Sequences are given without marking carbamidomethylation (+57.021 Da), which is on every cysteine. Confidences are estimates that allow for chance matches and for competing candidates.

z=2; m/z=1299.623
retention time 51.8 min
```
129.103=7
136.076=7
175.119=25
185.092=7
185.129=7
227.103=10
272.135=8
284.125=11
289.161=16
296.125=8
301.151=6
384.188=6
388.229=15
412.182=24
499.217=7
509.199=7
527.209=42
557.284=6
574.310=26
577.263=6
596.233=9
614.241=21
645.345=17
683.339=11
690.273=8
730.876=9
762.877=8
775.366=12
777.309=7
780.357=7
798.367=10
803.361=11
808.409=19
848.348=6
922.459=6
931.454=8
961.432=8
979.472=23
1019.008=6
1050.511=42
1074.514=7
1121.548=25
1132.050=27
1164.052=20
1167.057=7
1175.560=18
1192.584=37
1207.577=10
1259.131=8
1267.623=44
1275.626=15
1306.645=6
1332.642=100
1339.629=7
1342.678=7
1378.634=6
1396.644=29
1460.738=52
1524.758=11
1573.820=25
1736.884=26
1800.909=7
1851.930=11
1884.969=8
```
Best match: IASPEGQDYLKGM[Oxidation]AAAGNYAWVNR 99%
Formula: C114H172N32O36S | Theoretical neutral mass: 2597.2333 Da | Intensity explained: 82% | From protein: RNA-splicing ligase RtcB homolog (RTCB, Q9Y3I0) | Order not fixed by the main ion series: I1-A2, P4-Q7
Labelled peaks:
| m/z | ion |
|---|---|
| 175.119 | y1 +R |
| 289.161 | y2 +N |
| 388.229 | y3 +V |
| 574.310 | y4 +W |
| 645.345 | y5 +A |
| 808.409 | y6 +Y |
| 922.459 | y7 +N |
| 979.472 | y8 +G |
| 1050.511 | y9 +A |
| 1121.548 | y10 +A |
| 1192.584 | y11 +A |
| 1339.629 | y12 +M[Oxidation] |
| 1396.644 | y13 +G |
| 1524.758 | y14 +K |
| 762.877 | y14 2+ |
| 1800.909 | y16 +YL |
| 1164.052 | y21 2+ |
| 1207.577 | y22 2+ +S |
| 185.129 | b2 +IA |
| 683.339 | b7 |
| 798.367 | b8 +D |
| 961.432 | b9 +Y |
| 1074.514 | b10 +L |
| 272.135 | y2-NH3 |
| 557.284 | y4-NH3 |
| 1175.560 | y11-NH3 |
| 1275.626 | y12-CH4SO |
| 1332.642 | y13-CH4SO |
| 1460.738 | y14-CH4SO |
| 730.876 | y14-CH4SO 2+ |
| 1573.820 | y15-CH4SO |
| 1736.884 | y16-CH4SO |
| 1132.050 | y21-CH4SO 2+ |
| 780.357 | b8-H2O |
| 1267.623 | prec-CH4SO 2+ |
| 185.092 | internal-SP |
| 227.103 | internal-PE |
| 284.125 | internal-PEG |
| 412.182 | internal-PEGQ |
| 527.209 | internal-PEGQD |
| 690.273 | internal-PEGQDY |
| 136.076 | imm Y |

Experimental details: This one is from Homo sapiens. Recorded for this sample: clinical group: histologically normal; time: fetal; material: ovary; extract: basic reversed-phase peptide fractionation; method: basic reversed-phase fractionation, LTQ Orbitrap Elite; fraction: 01. Protease for the digest: trypsin. Note that fragmentation was by HCD.